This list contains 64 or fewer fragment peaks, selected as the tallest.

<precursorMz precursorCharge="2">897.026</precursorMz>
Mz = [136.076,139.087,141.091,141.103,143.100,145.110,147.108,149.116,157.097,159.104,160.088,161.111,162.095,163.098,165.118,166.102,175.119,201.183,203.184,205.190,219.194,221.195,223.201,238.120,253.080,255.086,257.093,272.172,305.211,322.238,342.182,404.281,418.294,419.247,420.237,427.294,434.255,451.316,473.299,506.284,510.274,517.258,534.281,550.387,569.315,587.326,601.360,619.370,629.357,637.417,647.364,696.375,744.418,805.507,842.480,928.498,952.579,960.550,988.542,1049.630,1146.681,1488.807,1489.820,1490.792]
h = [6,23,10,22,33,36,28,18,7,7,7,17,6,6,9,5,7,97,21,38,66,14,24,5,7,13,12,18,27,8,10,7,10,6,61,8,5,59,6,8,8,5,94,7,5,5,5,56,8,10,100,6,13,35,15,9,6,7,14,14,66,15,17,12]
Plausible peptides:
#1 [+304.2054]-DNLPPFPASVK[+304.2054]: 99%
Chemical formula: C69[13C]14H133N19[15N]2O22
Monoisotopic mass: 1792.0344 Da
Matched intensity: 46%
Bonds covered: 9 of 10
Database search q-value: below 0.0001
Explained peaks: [(647.364, "b3"), (534.281, "b2"), (1146.681, "y8"), (420.237, "b1"), (451.316, "y1"), (619.370, "a3"), (805.507, "y5"), (305.211, "tag ion"), (1049.630, "y7"), (988.542, "b6"), (744.418, "b4"), (637.417, "y3"), (342.182, "internal PPF"), (506.284, "a2"), (629.357, "b3-H2O"), (510.274, "internal PPFPA"), (550.387, "y2"), (960.550, "a6"), (952.579, "y6"), (517.258, "b2-NH3")]

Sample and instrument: Species sampled: Acanthochromis polyacanthus. Experimental condition: material: whole brain; time: juvenile, 5 weeks old; extract: protein, tryptic peptides, SCX fractionated; mixed channels: control and elevated CO2 (short-term, long-term, inter-generational) for sensitive and tolerant parental phenotypes. Protein digestion was performed with trypsin. Source instrument: Q Exactive HF.